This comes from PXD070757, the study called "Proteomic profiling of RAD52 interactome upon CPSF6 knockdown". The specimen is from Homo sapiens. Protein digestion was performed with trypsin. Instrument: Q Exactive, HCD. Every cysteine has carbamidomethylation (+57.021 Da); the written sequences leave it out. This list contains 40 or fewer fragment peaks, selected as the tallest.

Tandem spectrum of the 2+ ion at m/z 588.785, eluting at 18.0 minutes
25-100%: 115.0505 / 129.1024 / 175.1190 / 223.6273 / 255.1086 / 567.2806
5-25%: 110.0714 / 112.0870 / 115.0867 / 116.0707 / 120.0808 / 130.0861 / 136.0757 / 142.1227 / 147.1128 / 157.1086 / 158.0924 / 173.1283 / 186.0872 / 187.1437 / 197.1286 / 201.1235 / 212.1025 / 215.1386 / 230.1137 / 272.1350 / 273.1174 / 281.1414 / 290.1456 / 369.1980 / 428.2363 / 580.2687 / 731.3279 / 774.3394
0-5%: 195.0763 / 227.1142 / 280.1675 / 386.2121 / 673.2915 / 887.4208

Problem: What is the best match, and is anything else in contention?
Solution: (+43.01)-AASLTEDRDR
Conf.: good

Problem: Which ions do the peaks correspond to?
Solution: 175.1190 y1, 255.1086 b3-18, 115.0505 b1, 173.1283 internal-SL-28, 186.0872 b2, 580.2687 precursor-17(2+), 273.1174 b3, 774.3394 y6-17, 158.0924 a2, 428.2363 y3-18, 112.0870 R-17 immonium, 272.1350 y2-18, 290.1456 y2, 215.1386 internal-LT, 197.1286 internal-LT-18, 157.1086 y1-18, 187.1437 internal-LT-28, 201.1235 internal-SL, 673.2915 y5-17, 887.4208 b8

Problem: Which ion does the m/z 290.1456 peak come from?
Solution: That peak, m/z 290.1456, is y2: the last 2 residues (DR), charge 1+.

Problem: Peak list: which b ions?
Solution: b1, b2, b3 and b8.

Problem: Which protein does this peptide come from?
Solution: Eukaryotic translation initiation factor 4 gamma 1 (EIF4G1, Q04637), residues 1207 to 1216.